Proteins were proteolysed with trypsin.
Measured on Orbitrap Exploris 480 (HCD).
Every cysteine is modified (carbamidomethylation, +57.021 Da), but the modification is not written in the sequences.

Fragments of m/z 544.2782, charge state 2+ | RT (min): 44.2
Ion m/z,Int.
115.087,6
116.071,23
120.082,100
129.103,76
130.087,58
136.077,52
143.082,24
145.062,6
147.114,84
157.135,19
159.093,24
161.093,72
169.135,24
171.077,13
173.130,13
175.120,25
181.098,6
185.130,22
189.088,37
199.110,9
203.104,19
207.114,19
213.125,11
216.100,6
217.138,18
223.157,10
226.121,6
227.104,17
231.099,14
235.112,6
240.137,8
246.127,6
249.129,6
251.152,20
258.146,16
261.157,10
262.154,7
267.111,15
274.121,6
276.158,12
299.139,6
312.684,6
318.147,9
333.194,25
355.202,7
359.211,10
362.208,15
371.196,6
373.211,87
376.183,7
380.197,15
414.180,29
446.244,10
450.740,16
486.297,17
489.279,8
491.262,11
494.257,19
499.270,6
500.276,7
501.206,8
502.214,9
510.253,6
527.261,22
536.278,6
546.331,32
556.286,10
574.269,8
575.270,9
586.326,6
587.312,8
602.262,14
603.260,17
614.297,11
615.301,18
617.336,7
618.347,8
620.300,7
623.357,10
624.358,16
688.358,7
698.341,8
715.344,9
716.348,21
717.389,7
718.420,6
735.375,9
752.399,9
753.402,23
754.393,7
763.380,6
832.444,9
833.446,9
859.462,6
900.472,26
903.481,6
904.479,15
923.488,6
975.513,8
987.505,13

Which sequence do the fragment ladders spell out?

The 2+ precursor ion, m/z 544.2782, has neutral mass 1086.542 Da.

Starting from water plus a proton (19.018), the y series reads from the C-terminus:
y1 147.114: +128.096 = K
y2 276.158: +129.044 = E
y3 373.211: +97.053 = P
y4 486.297: +113.086 = L/I
y5 623.357: +137.060 = H
y6 752.399: +129.042 = E
Remainder from the last y ion to MH+: 335.15 = unidentified residues

b series (read from the N-terminus; start 1.007, a proton):
b2 189.088: +188.081 = a gap, perhaps G + M, or S + T
b 602.262: +413.174 = unidentified residues
b 715.344: +113.082 = L/I
MH+ less water exceeds the last b ion by 354.19, corresponding to unidentified residues

Given the precursor mass, the b ion at 189.088 and the y ion at 752.399 break bonds that are 147.07 apart: F

Together the steps give [188.081]FEHLPEK, with each open stretch written as its mass. I and L are not distinguished.

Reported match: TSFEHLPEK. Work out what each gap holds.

- TS: calculated 188.080, observed 188.081
The whole peptide comes to 1086.535 Da, against 1086.542 measured.

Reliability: confident
Fragment matches: {"imm. F": 120.082, "y(1)-18": 129.103, "y(1)-17": 130.087, "y(1)": 147.114, "a(2)": 161.093, "b(2)-18": 171.077, "b(2)": 189.088, "y(2)-18": 258.146, "y(2)": 276.158, "b(3)-18": 318.147, "y(3)-18": 355.202, "y(3)": 373.211, "int(EHL)": 380.197, "int(FEH)": 414.180, "y(4)": 486.297, "int(FEHL)": 527.261, "a(5)": 574.269, "b(5)": 602.262, "y(5)": 623.357, "b(6)": 715.344, "y(6)-17": 735.375, "y(6)": 752.399}